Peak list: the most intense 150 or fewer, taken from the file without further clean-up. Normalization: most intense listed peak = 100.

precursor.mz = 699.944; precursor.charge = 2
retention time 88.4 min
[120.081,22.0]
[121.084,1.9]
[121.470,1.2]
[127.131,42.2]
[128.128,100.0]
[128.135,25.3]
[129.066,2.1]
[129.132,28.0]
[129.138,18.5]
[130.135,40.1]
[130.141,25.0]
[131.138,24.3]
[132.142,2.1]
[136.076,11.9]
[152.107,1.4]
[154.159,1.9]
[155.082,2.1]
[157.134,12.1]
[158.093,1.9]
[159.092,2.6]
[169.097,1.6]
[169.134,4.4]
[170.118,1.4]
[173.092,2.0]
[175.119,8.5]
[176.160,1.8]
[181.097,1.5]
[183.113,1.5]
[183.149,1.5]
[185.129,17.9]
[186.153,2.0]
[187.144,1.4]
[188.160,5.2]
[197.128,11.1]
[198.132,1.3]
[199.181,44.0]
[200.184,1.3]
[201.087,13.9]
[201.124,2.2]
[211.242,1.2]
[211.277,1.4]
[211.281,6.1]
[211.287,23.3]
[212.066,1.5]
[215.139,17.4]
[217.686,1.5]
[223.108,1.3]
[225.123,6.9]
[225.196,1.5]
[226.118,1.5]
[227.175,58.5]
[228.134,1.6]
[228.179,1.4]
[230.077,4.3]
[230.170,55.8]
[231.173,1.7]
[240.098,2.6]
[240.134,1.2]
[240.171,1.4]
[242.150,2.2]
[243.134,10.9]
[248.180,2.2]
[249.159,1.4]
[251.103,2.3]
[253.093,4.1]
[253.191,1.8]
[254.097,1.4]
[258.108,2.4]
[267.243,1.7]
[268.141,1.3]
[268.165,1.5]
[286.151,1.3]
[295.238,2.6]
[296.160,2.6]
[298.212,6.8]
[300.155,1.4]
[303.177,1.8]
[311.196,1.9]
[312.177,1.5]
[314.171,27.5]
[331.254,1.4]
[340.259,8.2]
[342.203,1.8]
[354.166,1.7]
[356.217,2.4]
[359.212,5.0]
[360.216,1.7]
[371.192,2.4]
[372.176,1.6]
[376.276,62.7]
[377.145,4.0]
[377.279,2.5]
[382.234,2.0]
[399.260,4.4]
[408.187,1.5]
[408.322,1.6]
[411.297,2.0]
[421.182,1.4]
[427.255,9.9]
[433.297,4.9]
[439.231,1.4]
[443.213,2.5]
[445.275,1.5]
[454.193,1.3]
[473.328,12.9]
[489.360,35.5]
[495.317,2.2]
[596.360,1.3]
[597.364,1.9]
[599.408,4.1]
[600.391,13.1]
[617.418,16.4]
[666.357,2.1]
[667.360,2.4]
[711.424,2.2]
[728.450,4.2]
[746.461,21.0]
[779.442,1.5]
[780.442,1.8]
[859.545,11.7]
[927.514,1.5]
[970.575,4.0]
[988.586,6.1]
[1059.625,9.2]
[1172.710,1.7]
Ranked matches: {"ILLAELEQLK[TMT6plex]": "99%"}
Elemental formula: C62[13C]4H116N13[15N]O18
Matched intensity: 78%
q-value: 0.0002
Protein match: Vimentin (Vim, P20152)
Location: 130-139
Annotation: 127.13 is reporter ion | 128.13 is reporter ion | 128.14 is reporter ion | 129.13 is reporter ion | 129.14 is reporter ion | 130.14 is reporter ion | 130.14 is reporter ion | 131.14 is reporter ion | 132.14 is reporter ion 13C | 157.13 is int. LA-CO | 173.09 is int. AE-CO | 185.13 is int. LA | 199.18 is a2 | 200.18 is a2 13C | 201.09 is int. AE | 215.14 is int. EL-CO | 225.12 is int. EL-H2O | 227.18 is b2 | 228.18 is b2 13C | 230.17 is cleaved tag | 231.17 is cleaved tag 13C | 240.10 is int. EQ-H2O | 242.15 is int. QL | 243.13 is int. EL | 258.11 is int. EQ | 296.16 is int. LAE-H2O | 298.21 is int. LLA | 314.17 is int. LAE | 340.26 is b3 | 354.17 is int. ELE-H2O | 371.19 is int. LEQ | 372.18 is int. ELE | 376.28 is y1 | 377.28 is y1 13C | 411.30 is b4 | 427.26 is int. LLAE | 443.21 is int. AELE | 489.36 is y2 | 599.41 is y3-H2O | 600.39 is y3-NH3 | 617.42 is y3 | 728.45 is y4-H2O | 746.46 is y4 | 859.55 is y5 | 970.58 is y6-H2O | 988.59 is y6 | 1059.63 is y7 | 1172.71 is y8

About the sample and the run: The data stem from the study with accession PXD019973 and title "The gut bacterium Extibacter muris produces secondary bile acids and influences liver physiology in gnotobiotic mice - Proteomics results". Derived from Mus musculus. Conditions of this sample: material: liver. The proteins had been digested by trypsin. Recorded on Q Exactive HF.